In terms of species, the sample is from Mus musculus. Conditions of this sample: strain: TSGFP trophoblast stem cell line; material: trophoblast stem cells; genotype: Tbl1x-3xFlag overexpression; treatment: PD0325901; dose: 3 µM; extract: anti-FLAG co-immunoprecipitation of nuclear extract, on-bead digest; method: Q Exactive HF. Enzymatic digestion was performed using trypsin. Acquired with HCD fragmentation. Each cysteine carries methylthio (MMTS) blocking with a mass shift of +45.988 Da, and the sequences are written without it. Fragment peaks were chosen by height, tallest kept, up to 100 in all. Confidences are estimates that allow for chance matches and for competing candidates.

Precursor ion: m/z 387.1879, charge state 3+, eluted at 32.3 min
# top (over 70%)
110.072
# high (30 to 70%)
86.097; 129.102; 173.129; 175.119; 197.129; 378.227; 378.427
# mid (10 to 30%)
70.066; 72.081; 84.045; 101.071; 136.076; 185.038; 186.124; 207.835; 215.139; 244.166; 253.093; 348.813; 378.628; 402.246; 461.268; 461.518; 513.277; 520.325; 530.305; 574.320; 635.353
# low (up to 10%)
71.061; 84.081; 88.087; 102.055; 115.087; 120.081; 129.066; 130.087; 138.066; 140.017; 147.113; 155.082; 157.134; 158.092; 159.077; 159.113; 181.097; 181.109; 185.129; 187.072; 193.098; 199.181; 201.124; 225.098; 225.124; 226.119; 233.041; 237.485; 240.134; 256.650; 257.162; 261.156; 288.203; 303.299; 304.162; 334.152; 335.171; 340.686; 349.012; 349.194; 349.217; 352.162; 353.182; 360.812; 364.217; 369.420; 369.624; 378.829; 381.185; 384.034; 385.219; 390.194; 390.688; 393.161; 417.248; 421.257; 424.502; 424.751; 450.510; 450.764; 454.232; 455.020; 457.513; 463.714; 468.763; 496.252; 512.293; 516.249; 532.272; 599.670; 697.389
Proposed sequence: QAYQHDLER
Confidence: confident
Modifications: none | Matched intensity: 29% | Source protein: Rho guanine nucleotide exchange factor 18 (Arhgef18, Q6P9R4) | Protein positions: 1152-1160 | Species: Mus musculus | Observed mass: 1158.542 Da
Assignments: {"y1": 175.119, "y2": 304.162, "y3": 417.248, "y4": 532.272, "y5^2": 335.171, "y8^2": 516.249, "y1-NH3": 158.092, "y6-H2O^2": 390.194, "y6-NH3^2": 390.688, "a1": 101.071, "precursor-H2O^3": 381.185, "imm. E-H2O": 84.045, "imm. L/I": 86.097, "imm. E": 102.055, "imm. H": 110.072, "imm. Y": 136.076}